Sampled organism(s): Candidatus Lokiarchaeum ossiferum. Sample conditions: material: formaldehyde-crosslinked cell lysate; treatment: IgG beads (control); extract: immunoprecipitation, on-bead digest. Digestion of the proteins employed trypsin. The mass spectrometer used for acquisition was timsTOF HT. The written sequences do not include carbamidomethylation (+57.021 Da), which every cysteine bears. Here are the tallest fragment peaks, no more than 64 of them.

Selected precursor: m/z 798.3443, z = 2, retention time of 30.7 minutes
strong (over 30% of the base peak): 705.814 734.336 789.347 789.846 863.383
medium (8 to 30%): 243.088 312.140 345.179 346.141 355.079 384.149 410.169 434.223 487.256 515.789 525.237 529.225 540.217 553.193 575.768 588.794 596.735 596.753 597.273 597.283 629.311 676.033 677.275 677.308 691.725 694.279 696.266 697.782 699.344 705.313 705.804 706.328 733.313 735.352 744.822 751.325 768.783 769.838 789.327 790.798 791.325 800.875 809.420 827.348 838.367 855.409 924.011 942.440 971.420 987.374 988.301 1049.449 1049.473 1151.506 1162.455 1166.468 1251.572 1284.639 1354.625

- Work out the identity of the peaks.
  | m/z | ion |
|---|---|
| 434.22 | y(3) |
| 597.28 | y(4) |
| 734.34 | y(5) |
| 863.38 | y(6) |
| 1049.47 | y(7) |
| 525.24 | y(7)^2 |
| 575.77 | y(8)^2 |
| 1251.57 | y(9) |
| 705.31 | y(11)^2 |
| 769.84 | y(12)^2 |
| 733.31 | b(7) |
| 529.23 | b(6)-H2O |
| 789.35 | p-H2O^2 |
| 789.85 | p-NH3^2 |
| 705.81 | y(11)^2 M+1 |

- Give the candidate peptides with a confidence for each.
  GEGTTTWEHYQMR, 99%

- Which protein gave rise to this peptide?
  Small ribosomal subunit protein uS10 (rps10, A0ABY6HK25), residues 55 to 67.

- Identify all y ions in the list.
  y3, y4, y5, y6, y7, y8, y9, y11 and y12.

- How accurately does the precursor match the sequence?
  Since the calculated m/z is 798.3490, the error works out to -5.9 ppm.